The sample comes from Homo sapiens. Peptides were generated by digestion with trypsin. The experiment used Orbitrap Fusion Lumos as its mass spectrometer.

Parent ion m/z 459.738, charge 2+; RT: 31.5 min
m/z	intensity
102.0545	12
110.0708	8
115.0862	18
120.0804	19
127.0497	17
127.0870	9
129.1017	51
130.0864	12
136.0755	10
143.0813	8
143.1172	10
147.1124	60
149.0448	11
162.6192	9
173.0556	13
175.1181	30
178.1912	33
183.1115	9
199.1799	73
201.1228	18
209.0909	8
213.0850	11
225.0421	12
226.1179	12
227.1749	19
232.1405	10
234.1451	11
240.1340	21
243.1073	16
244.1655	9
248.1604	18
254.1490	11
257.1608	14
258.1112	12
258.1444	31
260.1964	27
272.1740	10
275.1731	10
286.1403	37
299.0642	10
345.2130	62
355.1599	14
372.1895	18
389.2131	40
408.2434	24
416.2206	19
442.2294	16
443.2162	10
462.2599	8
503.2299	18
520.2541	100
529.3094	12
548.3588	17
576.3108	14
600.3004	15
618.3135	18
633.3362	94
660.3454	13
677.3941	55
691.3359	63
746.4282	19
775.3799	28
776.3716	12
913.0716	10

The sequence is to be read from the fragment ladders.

In neutral form, the 2+ precursor at m/z 459.738 has a mass of 917.461 Da.

y series, C-terminal end first, starting from the mass of water plus a proton (19.018):
y1 147.1124: +128.0946 = K
y2 275.1731: +128.0607 = Q
y3 389.2131: +114.0400 = N
y4 520.2541: +131.0410 = M
y5 633.3362: +113.0821 = L/I
y6 746.4282: +113.0920 = L/I
From the last y ion to the whole peptide (MH+): 172.04 = a gap that fits D + G (order open)

b series, reading in from the N-terminus, initial value a proton (1.007):
b2 173.0556: +172.0483 = a gap that fits D + G (order open)
b3 286.1403: +113.0847 = L/I

These singly charged ions give only part of the sequence: [172.0483]LLMNQK. I and L are not distinguished.

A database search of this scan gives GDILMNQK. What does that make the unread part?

- GD: calculated 172.048, observed 172.0483
Calculated mass 917.464 Da; observed 917.461 Da.

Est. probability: 99%
Assignments: 147.1124 y(1), 275.1731 y(2), 389.2131 y(3), 520.2541 y(4), 633.3362 y(5), 746.4282 y(6), 173.0556 b(2), 286.1403 b(3), 129.1017 y(1)-H2O, 130.0864 y(1)-NH3, 257.1608 y(2)-H2O, 372.1895 y(3)-NH3, 503.2299 y(4)-NH3, 258.1444 a(3)